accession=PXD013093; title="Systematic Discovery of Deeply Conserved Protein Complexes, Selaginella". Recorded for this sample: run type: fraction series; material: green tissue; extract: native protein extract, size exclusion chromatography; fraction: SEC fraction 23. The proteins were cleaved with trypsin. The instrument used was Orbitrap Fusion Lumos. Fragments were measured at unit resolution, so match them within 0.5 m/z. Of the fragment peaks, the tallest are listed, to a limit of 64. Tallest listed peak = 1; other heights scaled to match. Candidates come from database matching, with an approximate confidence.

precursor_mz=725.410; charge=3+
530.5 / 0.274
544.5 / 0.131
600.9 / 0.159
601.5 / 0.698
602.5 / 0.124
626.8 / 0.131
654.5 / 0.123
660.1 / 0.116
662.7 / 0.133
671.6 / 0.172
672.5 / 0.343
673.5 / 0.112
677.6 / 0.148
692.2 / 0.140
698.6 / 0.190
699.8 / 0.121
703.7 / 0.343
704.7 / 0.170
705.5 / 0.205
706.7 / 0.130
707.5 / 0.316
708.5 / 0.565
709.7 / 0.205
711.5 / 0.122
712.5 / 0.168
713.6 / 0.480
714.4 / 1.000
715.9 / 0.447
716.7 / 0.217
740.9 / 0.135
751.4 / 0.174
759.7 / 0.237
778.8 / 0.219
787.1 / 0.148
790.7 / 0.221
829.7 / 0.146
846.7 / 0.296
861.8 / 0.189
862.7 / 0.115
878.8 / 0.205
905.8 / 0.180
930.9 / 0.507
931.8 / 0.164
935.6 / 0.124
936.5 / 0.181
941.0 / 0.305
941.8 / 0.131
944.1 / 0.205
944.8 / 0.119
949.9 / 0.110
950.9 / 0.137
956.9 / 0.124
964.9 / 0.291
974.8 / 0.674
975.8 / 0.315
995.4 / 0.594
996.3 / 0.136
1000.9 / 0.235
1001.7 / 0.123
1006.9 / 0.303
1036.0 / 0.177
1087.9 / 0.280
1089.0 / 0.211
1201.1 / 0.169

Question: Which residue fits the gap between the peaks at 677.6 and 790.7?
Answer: A residue mass of 113.1, that of leucine or isoleucine (L/I), matches the observed gap of 113.1.

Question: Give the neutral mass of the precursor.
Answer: By the relation M = (m/z − 1.00728) × 3, M is 2173.208 Da.

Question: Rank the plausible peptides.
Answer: LYASEILAILLQSSAANQLR [99%]

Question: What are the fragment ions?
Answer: y4 at 530.5, y10^2 or b10^2 at 544.5, y5 at 601.5, y5+i at 602.5, y6-18 at 654.5, y6 at 672.5, y6+i at 673.5, b6 at 677.6, b13^2 at 708.5, y7 at 759.7, b7 at 790.7, y8 at 846.7, b8 or y16-18^2 at 861.8, y18^2 at 949.9, b9 or y9 at 974.8, b19^2 at 1000.9, b10 or y10 at 1087.9

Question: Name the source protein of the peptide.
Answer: Beta-catenin-like protein 1 N-terminal domain-containing protein (SELMODRAFT_136263, D8TBL3), residues 224 to 243 (other genes whose proteins hold it: 1).

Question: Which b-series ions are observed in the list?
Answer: b6, b7, b13 and b19.

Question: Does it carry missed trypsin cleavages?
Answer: No, none.